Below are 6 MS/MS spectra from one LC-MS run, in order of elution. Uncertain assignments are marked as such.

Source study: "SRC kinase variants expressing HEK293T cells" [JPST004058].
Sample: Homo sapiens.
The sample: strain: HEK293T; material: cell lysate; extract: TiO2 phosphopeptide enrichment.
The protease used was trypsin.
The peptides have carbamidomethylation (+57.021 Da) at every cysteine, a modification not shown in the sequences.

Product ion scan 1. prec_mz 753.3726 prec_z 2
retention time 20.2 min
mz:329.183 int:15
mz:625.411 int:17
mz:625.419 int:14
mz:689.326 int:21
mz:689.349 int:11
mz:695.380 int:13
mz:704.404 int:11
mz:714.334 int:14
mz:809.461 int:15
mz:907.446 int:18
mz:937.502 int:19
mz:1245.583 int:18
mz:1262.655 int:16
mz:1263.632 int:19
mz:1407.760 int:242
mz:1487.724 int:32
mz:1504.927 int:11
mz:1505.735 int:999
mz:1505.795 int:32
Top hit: AGDLLEDS[Phospho]PKRPK, probability 0.90
Annotation:
625.411: y5
689.349: y11++
714.334: b7
809.461: y7-H3PO4
907.446: y7
1262.655: y10
1505.735: precursor

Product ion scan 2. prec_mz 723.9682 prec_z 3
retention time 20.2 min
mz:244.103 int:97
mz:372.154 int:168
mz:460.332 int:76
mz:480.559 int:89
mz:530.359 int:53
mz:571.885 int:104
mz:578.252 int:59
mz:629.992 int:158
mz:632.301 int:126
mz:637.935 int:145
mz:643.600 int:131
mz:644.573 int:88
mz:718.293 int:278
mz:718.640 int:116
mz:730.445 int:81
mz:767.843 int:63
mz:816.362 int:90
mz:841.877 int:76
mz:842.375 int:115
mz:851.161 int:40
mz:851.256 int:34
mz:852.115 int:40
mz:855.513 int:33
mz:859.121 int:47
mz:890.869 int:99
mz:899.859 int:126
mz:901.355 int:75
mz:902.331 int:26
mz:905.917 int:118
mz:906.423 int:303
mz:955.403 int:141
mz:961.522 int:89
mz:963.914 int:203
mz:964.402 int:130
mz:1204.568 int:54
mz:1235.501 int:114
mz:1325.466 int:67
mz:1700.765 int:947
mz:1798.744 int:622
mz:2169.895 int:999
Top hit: DQQPS[Phospho]GSEGEDDDAEAALKK, probability 0.75 or DQQPSGS[Phospho]EGEDDDAEAALKK, probability 0.15
Annotation (top candidate):
372.154: b3
530.359: y5
718.293: precursor-NH3+++
730.445: y7
767.843: y15++
890.869: y17-H2O++
899.859: y17++
955.403: y18-NH3++
963.914: y18++
1204.568: y11
1700.765: y17-H3PO4
1798.744: y17

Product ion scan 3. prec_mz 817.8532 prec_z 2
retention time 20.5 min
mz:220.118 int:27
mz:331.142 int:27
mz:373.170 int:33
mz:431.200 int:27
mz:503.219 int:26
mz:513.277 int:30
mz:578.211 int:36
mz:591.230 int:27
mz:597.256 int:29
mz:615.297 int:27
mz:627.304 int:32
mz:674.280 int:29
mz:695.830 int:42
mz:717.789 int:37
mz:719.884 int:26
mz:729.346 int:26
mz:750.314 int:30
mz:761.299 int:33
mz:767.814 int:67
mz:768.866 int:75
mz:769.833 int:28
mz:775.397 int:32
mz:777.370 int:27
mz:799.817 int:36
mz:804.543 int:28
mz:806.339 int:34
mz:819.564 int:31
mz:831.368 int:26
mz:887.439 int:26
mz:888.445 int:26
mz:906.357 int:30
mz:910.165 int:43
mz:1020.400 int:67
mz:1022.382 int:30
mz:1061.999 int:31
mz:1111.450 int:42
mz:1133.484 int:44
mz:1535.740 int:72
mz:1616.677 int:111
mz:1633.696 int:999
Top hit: LSDGEINAQESTY[Phospho]K, probability 0.90 or LSDGEINAQES[Phospho]TYK, probability 0.05
Annotation (top candidate):
373.170: b4
615.297: b6
717.789: y12++
729.346: b7
761.299: y13++
768.866: precursor-H3PO4++
906.357: y7
1020.400: y8
1133.484: y9

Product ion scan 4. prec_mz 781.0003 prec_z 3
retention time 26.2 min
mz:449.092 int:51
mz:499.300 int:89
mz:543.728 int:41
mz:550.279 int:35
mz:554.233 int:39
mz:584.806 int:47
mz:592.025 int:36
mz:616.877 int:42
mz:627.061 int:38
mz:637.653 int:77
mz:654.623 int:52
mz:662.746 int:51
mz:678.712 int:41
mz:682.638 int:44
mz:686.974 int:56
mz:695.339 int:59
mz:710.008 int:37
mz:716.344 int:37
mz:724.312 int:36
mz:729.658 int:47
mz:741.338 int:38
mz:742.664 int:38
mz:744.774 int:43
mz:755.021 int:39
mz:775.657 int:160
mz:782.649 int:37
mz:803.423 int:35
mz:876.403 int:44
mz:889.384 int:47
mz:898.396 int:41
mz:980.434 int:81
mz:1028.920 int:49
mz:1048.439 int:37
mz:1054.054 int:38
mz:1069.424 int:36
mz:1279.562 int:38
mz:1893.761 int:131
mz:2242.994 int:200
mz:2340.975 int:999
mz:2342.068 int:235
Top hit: GNIYYQSYEHRS[Phospho]PS[Phospho]PNIR, probability 0.50
Annotation:
499.300: y4
543.728: y8++
898.396: y14-H3PO4++
1028.920: y15++
1069.424: y8-NH3
1893.761: y14
2340.975: precursor

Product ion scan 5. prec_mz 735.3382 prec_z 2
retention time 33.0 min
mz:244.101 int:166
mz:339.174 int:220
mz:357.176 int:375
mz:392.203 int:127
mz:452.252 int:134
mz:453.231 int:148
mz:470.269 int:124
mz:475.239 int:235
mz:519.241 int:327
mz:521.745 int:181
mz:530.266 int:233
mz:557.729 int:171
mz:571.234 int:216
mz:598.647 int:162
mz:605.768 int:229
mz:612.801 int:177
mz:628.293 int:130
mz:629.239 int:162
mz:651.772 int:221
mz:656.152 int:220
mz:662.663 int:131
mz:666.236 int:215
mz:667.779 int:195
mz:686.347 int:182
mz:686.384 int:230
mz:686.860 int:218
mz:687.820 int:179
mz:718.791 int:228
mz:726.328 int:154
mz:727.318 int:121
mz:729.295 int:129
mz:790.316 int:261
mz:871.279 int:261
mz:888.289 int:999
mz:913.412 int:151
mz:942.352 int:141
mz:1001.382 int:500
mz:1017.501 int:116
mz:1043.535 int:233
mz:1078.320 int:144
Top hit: NDVVEALTGSAAS[Phospho]R, probability 0.50 or NDVVEALTGS[Phospho]AASR, probability 0.35
Annotation (top candidate):
530.266: y6-H3PO4
571.234: y5
628.293: b6
686.347: precursor-H3PO4++
726.328: precursor-H2O++
729.295: y7
913.412: y9
1043.535: y11-H3PO4

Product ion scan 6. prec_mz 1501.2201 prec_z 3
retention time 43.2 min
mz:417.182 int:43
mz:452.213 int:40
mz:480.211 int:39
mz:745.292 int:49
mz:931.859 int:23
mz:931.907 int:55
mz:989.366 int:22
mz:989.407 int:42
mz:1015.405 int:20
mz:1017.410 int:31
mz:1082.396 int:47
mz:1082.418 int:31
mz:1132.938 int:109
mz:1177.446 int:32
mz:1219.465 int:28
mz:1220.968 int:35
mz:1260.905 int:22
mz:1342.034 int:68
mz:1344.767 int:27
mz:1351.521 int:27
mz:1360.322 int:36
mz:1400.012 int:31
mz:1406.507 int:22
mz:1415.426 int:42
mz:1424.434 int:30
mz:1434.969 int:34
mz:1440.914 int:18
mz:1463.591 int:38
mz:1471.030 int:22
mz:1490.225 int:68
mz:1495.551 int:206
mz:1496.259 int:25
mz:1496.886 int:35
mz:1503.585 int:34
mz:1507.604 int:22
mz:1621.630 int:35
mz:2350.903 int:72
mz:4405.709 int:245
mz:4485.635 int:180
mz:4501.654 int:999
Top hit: not identified